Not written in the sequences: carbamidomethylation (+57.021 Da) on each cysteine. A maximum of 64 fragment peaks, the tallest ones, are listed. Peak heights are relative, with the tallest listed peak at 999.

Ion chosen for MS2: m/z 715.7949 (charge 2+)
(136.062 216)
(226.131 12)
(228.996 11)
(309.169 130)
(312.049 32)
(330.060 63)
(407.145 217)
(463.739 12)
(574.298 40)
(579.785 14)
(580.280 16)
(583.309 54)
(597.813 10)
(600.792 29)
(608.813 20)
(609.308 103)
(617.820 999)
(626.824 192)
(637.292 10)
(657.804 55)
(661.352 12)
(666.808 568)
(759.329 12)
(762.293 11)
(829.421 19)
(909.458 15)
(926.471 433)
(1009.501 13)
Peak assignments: 226.131 b(2)-H3PO4, 407.145 b(3)-H3PO4, 463.739 y(9)^2, 574.298 y(5), 583.309 y(11)-H3PO4^2, 666.808 prec-H3PO4^2, 759.329 b(7)-H3PO4, 829.421 y(8), 909.458 y(9)-NH3, 926.471 y(9), 1009.501 y(10)-H3PO4
Top candidate: S[Phospho]RT[Phospho]PPSAPSQSR
Posterior probability: 90%
Modified residues: phosphorylation on S1 and phosphorylation on T3; Molecular formula: C51H89N19O25P2; Calculated monoisotopic mass: 1429.5752 Da; Error: +0.0 ppm; Matched intensity: 42%; Bonds covered: 3 of 11; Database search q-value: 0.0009; Source protein: Serine/arginine repetitive matrix protein 2 (SRRM2, Q9UQ35); Species: Homo sapiens; Measured neutral mass: 1429.575 Da; Order not shown by the fragments: S1-T3, P5-A7, P8-R12

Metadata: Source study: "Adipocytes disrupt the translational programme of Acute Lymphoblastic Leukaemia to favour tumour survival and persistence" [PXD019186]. The sample was sourced from Homo sapiens. The study asks how bone marrow adipocytes change the signalling of acute lymphoblastic leukaemia cells. Nalm-6 cells were co-cultured with 3T3-L1 adipocytes or pre-adipocytes for 24 or 72 h, then profiled by label-free phosphoproteomics. There were two biological replicates per condition, each injected twice. Experimental condition: strain: Nalm-6; material: leukaemia cells isolated from co-culture; health: acute lymphoblastic leukaemia; medium: RPMI 1640 with 10% FBS; extract: phosphopeptides (TiO2 enrichment). Proteins were subjected to digestion with trypsin. The instrument was Q Exactive.